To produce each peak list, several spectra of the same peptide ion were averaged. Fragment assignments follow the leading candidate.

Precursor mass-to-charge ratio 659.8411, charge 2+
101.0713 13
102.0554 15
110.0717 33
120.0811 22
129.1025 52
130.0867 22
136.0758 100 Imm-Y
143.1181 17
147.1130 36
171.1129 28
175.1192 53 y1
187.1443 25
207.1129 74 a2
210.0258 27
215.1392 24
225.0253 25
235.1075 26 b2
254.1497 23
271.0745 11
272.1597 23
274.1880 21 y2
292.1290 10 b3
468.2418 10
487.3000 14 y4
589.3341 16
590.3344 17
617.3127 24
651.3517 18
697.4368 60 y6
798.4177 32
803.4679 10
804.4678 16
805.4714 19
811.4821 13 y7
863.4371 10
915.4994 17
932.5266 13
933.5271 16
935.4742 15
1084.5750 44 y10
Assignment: AYGS[+27.9949]TNPINVVR
Match probability: 70%
Lower-ranked matches: AYGST[+27.9949]NPINVVR (prob. 30%)
Positional isomers that this scan does not fully resolve.
Organism: Escherichia coli

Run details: Biological source: Escherichia coli. Fragment ions were generated by HCD.